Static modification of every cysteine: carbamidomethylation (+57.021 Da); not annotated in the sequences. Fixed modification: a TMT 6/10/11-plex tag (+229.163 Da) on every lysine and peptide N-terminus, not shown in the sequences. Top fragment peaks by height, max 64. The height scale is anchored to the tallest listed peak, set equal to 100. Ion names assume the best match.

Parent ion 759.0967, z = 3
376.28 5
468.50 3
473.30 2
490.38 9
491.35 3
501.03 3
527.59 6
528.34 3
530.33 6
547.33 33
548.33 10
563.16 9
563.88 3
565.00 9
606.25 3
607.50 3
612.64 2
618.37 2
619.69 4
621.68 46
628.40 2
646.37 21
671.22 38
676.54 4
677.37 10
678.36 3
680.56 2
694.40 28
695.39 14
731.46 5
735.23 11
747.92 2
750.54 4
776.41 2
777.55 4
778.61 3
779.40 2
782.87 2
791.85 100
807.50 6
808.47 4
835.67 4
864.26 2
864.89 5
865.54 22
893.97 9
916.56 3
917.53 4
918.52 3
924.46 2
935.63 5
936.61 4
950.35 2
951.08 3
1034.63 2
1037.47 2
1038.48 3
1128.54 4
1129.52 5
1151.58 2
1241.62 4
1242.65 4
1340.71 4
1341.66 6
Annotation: 376.28 [y1], 473.30 [y2-NH3], 490.38 [y2], 491.35 [y2 iso1], 530.33 [y3-NH3], 547.33 [y3], 548.33 [y3 iso1], 565.00 [b8^2], 621.68 [b9^2], 628.40 [b4], 671.22 [b10^2], 677.37 [y4-NH3], 678.36 [y4-NH3 iso1], 694.40 [y4], 695.39 [y4 iso1], 735.23 [b11^2], 791.85 [b12^2], 807.50 [y5], 917.53 [y6-H2O], 935.63 [y6], 936.61 [y6 iso1], 1034.63 [y7], 1128.54 [b8], 1241.62 [b9], 1242.65 [b9 iso1], 1340.71 [b10]
Sequence: LEVGENEQIVQIFGNK, 99%
Mass error: +2.5 ppm
Bond coverage: 9 of 15
Protein: AT-rich interactive domain-containing protein 4A (ARID4A, P29374)
Residues: 760-775
Neutral mass: 2274.268 Da

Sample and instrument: Sample origin: Homo sapiens. Conditions of this sample: run type: fraction series; strain: Jurkat; material: cells; health: T-cell acute lymphoblastic leukemia cell line; time: 4 hours; tmt channels: vehicle (DMSO) x3, ALV1 1 µM, ALV2 1 µM; fraction: 3. Digestion was done with trypsin. Data were collected with CID fragmentation on Orbitrap Fusion Lumos. The fragment scans are low resolution (about ±0.5 m/z).